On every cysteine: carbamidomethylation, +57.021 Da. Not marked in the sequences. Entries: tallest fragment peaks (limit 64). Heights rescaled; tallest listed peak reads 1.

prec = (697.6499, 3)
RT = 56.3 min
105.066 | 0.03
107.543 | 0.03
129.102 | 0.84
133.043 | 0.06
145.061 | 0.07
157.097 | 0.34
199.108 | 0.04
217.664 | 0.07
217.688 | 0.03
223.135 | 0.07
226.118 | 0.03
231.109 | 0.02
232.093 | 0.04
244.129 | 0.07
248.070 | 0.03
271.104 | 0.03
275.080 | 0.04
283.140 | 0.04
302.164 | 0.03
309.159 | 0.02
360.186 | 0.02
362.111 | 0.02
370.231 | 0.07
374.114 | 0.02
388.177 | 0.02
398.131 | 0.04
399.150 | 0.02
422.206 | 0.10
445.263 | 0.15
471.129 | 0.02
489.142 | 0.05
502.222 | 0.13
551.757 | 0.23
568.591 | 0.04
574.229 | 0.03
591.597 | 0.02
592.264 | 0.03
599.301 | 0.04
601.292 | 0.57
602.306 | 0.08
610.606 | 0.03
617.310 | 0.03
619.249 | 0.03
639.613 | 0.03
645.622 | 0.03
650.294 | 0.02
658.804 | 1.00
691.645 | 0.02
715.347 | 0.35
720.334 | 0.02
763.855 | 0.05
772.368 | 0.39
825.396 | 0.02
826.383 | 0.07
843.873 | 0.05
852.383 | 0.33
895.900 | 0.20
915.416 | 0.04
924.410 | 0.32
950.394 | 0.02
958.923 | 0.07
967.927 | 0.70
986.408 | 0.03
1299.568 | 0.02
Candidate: unassigned

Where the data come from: The sample derives from Homo sapiens. Protease: trypsin. Instrument and fragmentation method: Q Exactive HF, HCD.